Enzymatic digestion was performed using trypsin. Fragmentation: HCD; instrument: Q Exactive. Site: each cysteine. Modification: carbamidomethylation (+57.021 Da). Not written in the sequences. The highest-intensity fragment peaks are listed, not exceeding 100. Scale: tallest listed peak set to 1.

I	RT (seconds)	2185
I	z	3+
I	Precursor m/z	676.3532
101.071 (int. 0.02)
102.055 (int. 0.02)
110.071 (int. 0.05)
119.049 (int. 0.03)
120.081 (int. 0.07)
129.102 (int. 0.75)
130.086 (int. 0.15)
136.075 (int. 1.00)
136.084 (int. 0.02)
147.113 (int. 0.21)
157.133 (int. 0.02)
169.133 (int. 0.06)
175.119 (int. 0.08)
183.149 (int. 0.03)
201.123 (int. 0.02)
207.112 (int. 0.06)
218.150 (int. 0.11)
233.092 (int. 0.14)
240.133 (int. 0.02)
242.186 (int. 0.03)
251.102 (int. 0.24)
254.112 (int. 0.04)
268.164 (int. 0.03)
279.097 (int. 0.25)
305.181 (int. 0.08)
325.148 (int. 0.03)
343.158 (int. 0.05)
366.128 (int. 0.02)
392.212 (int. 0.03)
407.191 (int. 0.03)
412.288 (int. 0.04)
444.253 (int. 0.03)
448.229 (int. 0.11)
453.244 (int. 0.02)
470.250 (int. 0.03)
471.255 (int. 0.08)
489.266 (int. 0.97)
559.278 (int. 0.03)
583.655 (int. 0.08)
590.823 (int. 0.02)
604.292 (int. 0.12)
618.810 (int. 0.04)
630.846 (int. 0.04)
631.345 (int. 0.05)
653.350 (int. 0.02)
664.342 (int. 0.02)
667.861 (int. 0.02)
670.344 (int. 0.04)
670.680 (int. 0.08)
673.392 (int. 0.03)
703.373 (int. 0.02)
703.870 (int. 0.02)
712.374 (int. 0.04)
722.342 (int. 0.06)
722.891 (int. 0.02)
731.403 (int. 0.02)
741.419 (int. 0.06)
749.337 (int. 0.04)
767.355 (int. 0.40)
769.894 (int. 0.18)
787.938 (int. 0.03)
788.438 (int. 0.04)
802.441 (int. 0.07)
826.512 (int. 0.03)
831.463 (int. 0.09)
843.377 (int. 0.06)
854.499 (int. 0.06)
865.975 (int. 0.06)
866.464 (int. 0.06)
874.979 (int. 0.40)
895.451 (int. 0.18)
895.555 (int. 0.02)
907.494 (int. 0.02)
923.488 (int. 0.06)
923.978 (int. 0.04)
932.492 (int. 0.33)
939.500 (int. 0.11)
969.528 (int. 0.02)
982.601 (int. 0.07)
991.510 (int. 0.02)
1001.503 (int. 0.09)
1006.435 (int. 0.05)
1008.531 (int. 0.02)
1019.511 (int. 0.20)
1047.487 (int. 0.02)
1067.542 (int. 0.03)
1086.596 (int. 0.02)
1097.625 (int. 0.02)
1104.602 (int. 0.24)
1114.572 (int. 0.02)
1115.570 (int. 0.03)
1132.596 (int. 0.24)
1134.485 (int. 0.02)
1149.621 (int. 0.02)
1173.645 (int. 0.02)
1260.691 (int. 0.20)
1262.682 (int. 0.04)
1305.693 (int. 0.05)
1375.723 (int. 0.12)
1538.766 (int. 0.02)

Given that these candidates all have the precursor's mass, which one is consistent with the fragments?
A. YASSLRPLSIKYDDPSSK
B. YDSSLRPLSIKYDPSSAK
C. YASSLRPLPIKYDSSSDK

Pick B, YDSSLRPLSIKYDPSSAK.

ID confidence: firm
Assignments: imm(Y) = 136.075; y5 = 489.266; y1-H2O = 129.102; y16++ = 874.979; y7 = 767.355; b2 = 279.097; a2 = 251.102; b10 = 1132.596; a10 = 1104.602; y1 = 147.113; b11 = 1260.691; b9 = 1019.511; b13++ = 769.894; y8 = 895.451; y1-NH3 = 130.086; y6 = 604.292; y2 = 218.150; y8++ = 448.229; y15++ = 831.463; b9-H2O = 1001.503; precursor-NH3+++ = 670.680; y3 = 305.181; y16+++ = 583.655; y5-H2O = 471.255; b6 = 722.342; y17-H2O++ = 923.488; y16-H2O++ = 865.975; y16-NH3++ = 866.464; b11++ isotope = 631.345; y12 = 1305.693; internal-PSSA = 343.158; precursor-H2O+++ = 670.344; y17-NH3++ = 923.978; y14++ isotope = 788.438; b12++ = 712.374; y7-H2O = 749.337; b11++ = 630.846; y14++ = 787.938; b10-NH3 = 1115.570; internal-SSLR = 444.253; y4 = 392.212; internal-KYD = 407.191; internal-IK = 242.186; y9-NH3 = 991.510; y2-NH3 = 201.123; b12-NH3++ = 703.870; y13++ = 731.403; y9 = 1008.531; b3 = 366.128; y12++ = 653.350; y13-NH3++ = 722.891; b13 = 1538.766; b12-H2O++ = 703.373